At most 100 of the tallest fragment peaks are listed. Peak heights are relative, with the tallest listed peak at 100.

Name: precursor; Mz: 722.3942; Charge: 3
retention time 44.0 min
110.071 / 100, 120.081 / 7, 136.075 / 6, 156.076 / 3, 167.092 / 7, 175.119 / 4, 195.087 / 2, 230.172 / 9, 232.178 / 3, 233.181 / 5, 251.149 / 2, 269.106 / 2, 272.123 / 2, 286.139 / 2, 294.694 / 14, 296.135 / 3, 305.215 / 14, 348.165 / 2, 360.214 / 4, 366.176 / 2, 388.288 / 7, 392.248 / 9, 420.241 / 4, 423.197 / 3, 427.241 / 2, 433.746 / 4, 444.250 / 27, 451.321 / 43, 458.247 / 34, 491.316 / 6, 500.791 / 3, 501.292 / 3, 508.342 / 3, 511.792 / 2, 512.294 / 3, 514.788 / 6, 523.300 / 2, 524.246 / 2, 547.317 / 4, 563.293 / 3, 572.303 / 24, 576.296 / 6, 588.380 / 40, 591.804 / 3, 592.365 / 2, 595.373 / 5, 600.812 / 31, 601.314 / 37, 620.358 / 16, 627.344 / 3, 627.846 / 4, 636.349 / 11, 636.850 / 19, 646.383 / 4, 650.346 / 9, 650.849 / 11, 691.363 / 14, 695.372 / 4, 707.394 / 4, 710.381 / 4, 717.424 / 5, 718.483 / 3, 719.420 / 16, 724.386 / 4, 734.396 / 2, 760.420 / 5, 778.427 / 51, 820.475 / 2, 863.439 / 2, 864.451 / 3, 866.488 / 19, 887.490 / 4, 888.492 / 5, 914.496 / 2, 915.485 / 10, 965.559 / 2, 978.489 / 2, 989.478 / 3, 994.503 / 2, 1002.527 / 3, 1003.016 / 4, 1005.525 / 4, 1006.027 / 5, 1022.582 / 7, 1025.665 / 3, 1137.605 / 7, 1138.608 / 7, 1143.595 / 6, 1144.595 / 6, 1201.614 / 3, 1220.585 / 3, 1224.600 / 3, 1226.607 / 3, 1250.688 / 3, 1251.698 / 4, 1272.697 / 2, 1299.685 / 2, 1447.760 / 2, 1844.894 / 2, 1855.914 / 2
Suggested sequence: (+304.21)-SVETGHLDGVFMHK(+304.21) (confidence 99%)
Modified residues: a TMTpro tag on the N-terminus and a TMTpro tag on K14
Precursor mass error: +0.5 ppm
Matched intensity: 71%
Backbone bonds with an ion: 12 of 13
Order taken from the database: T4-G5
Ion assignments: {"451.321": "y1", "588.380": "y2", "294.694": "y2²⁺", "719.420": "y3", "360.214": "y3²⁺", "866.488": "y4", "433.746": "y4²⁺", "965.559": "y5", "1022.582": "y6", "511.792": "y6²⁺", "1137.605": "y7", "1250.688": "y8", "392.248": "b1", "491.316": "b2", "620.358": "b3", "778.427": "b5", "915.485": "b6", "458.247": "b6²⁺", "514.788": "b7²⁺", "1143.595": "b8", "572.303": "b8²⁺", "600.812": "b9²⁺", "1299.685": "b10", "650.346": "b10²⁺", "760.420": "b5-H2O", "563.293": "b8-H2O²⁺", "591.804": "b9-H2O²⁺", "592.365": "a3", "887.490": "a6", "167.092": "internal GH-CO", "195.087": "internal GH", "251.149": "internal HL", "269.106": "internal MH", "272.123": "internal DGV", "286.139": "internal LDG", "296.135": "internal TGH", "366.176": "internal HLD", "423.197": "internal GHLD", "110.071": "immonium H", "120.081": "immonium F", "305.215": "tag ion", "601.314": "b9²⁺ isotope", "650.849": "b10²⁺ isotope", "1138.608": "y7 isotope", "1144.595": "b8 isotope", "1251.698": "y8 isotope"}

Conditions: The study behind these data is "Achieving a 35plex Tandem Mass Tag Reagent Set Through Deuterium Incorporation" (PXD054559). Taxon: Homo sapiens. Sample details: material: cells. Proteins were proteolysed with trypsin. Fragmentation: HCD.